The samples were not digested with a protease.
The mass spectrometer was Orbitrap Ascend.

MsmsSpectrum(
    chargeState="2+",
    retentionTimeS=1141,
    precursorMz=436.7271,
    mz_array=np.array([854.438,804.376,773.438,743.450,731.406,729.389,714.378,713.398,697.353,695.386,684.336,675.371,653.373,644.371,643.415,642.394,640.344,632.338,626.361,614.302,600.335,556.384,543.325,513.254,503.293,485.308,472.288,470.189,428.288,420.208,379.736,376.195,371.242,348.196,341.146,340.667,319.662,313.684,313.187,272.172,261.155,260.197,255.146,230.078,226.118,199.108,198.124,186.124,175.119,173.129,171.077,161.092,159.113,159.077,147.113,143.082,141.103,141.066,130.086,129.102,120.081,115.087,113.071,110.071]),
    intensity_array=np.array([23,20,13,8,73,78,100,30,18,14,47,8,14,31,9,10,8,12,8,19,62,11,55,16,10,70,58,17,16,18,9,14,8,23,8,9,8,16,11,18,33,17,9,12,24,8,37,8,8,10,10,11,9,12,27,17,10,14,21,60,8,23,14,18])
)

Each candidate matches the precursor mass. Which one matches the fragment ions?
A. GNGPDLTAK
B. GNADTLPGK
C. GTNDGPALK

C (GTNDGPALK). Matches (b and y ions) = 2 for A, 1 for B and 7 for C.

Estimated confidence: 99%
Peak identities: 714.378 = y7, 485.308 = y5, 600.335 = y6, 129.102 = y1-H2O, 147.113 = y1, 226.118 = internal GPA, 130.086 = y1-NH3, 697.353 = y7-NH3, 260.197 = y2, 428.288 = y4, 141.066 = b2-H2O, 159.077 = b2, 341.146 = internal DGPA